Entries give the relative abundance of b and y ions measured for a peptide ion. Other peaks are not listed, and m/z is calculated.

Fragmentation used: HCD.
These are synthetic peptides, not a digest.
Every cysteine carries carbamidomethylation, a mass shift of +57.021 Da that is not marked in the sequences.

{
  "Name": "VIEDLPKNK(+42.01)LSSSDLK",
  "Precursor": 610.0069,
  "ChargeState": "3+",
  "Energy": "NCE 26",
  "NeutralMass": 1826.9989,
  "peak_mz": [808.4305, 629.8537, 743.9092, 213.1598, 864.9725, 636.3199, 686.3958, 260.1969, 457.2293, 749.4039, 147.1128, 342.2024, 540.3084, 549.2878, 570.3134, 1033.5524, 1258.7002],
  "y": [100.0, 35.0, 21.0, 17.0, 14.0, 10.0, 9.0, 8.0, 4.0, 4.0, 2.0, 2.0, 2.0, 2.0, 2.0, 2.0, 2.0],
  "assignment": ["y14(2+)", "y11(2+)", "y13(2+)", "b2", "y15(2+)", "y6", "y12(2+)", "y2", "b4", "y7", "y1", "b3", "b9(2+)", "y5", "b5", "y9", "y11"]
}

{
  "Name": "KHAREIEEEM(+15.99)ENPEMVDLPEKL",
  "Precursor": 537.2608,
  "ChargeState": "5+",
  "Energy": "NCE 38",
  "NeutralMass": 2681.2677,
  "peak_mz": [486.2922, 260.1969, 756.8410, 243.6497, 561.7805, 635.2982, 699.8195, 497.2592, 389.2395, 869.8887, 132.1019, 714.4033, 864.4686, 1122.5538, 599.3763, 993.5112, 423.8679, 504.8964, 432.7379, 735.4260, 266.1612, 805.3674, 466.8821, 622.3420, 300.1918, 368.2166, 765.3524, 944.5121],
  "y": [100.0, 61.0, 57.0, 47.0, 37.0, 27.0, 21.0, 15.0, 14.0, 11.0, 9.0, 8.0, 8.0, 8.0, 7.0, 7.0, 6.0, 6.0, 5.0, 5.0, 4.0, 4.0, 3.0, 3.0, 2.0, 2.0, 2.0, 2.0],
  "assignment": ["y4", "y2", "b12(2+)", "y4(2+)", "b9(2+)", "b10(2+)", "b11(2+)", "b8(2+)", "y3", "b14(2+)", "y1", "y6", "b7", "b9", "y5", "b8", "b10(3+)", "b12(3+)", "b7(2+)", "b6", "b2", "b13(2+)", "b11(3+)", "b5", "y5(2+)", "b6(2+)", "b19(3+)", "y8"]
}

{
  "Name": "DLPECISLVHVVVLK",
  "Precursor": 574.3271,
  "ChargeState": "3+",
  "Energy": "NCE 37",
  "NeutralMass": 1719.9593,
  "peak_mz": [147.1128, 993.6455, 694.4610, 260.1969, 229.1183, 458.3337, 557.4021, 347.7342, 793.5294, 359.2653, 633.8838, 906.6135, 1106.7296, 1266.7603, 397.2683, 497.3264, 698.4050, 553.8684, 746.9315, 453.8104],
  "y": [100.0, 100.0, 94.4, 83.3, 77.8, 61.1, 61.1, 50.0, 50.0, 44.4, 33.3, 27.8, 27.8, 27.8, 16.7, 16.7, 16.7, 11.1, 11.1, 5.6],
  "assignment": ["y1", "y9", "y6", "y2", "b2", "y4", "y5", "y6(2+)", "y7", "y3", "y11(2+)", "y8", "y10", "y11", "y7(2+)", "y9(2+)", "y12(2+)", "y10(2+)", "y13(2+)", "y8(2+)"]
}

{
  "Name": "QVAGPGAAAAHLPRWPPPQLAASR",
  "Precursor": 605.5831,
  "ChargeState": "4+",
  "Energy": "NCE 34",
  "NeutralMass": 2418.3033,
  "peak_mz": [688.3833, 688.7132, 517.3093, 920.0104, 813.4548, 884.4919, 744.9254, 404.2252, 848.9733, 742.4206, 175.1190, 984.0397, 839.4734, 707.7203, 645.3679, 228.1343, 656.3622, 936.5261, 955.5290, 731.3994, 333.1881, 420.2403, 468.7667, 696.3814, 592.3215, 542.6390, 637.3551, 1122.6055, 371.7140, 566.3180, 613.6761, 299.1714, 589.9970, 262.1510, 652.3413, 723.3784, 1032.5662],
  "y": [100.0, 41.0, 40.0, 40.0, 39.0, 36.0, 35.0, 34.0, 34.0, 32.0, 26.0, 26.0, 25.0, 19.0, 18.0, 17.0, 15.0, 15.0, 15.0, 14.0, 13.0, 12.0, 12.0, 8.0, 7.0, 6.0, 6.0, 6.0, 5.0, 5.0, 5.0, 4.0, 4.0, 3.0, 3.0, 3.0, 3.0],
  "assignment": ["y12(2+)", "y20(3+)", "y5", "y17(2+)", "y14(2+)", "y16(2+)", "y13(2+)", "y4", "y15(2+)", "y7", "y1", "y19(2+)", "y8", "y21(3+)", "y6", "b2", "y19(3+)", "y9", "y18(2+)", "y22(3+)", "y3", "y8(2+)", "y9(2+)", "b21(3+)", "b18(3+)", "y14(3+)", "y18(3+)", "y10", "y7(2+)", "y15(3+)", "y17(3+)", "b3", "y16(3+)", "y2", "b8", "b9", "y20(2+)"]
}